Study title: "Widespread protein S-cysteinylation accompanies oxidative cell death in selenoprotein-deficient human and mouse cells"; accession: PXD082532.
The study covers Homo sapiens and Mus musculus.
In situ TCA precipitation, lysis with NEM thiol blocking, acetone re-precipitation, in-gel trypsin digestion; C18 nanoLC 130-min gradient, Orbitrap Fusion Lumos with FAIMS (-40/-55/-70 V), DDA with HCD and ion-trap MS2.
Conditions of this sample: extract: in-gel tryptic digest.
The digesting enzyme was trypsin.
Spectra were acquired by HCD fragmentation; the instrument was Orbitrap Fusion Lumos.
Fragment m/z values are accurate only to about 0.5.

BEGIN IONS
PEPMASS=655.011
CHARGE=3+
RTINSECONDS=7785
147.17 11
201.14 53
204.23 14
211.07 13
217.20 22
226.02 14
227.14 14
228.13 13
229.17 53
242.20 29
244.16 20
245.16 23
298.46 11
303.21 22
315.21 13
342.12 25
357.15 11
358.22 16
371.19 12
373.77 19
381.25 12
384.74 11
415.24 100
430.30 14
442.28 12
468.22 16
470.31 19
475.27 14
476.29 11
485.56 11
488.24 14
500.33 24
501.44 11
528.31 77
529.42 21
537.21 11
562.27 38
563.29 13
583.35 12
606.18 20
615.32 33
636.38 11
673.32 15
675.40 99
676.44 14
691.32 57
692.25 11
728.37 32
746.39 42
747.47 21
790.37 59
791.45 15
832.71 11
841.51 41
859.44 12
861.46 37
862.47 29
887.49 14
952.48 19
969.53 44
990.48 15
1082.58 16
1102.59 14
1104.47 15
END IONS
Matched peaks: 415.24 -> b4, 675.40 -> b6, 528.31 -> b5, 790.37 -> y8, 691.32 -> y7, 746.39 -> b7, 841.51 -> b8-H2O, 562.27 -> y6, 861.46 -> y9, 728.37 -> b7-H2O, 500.33 -> a5, 245.16 -> b2, 303.21 -> y3, 217.20 -> a2, 747.47 -> b7 isotope, 529.42 -> b5 isotope, 358.22 -> b3, 990.48 -> y10, 673.32 -> y7-H2O, 791.45 -> y8 isotope, 1104.47 -> y11, 204.23 -> y2, 1102.59 -> b10, 676.44 -> b6 isotope, 475.27 -> y5, 563.29 -> y6 isotope, 859.44 -> b8, 692.25 -> y7 isotope, 147.17 -> y1
Interpretation: (+26)-FALGIFAINEAVESGDVGK, 80% / something unlisted, 20%
Measured neutral mass: 1962.011 Da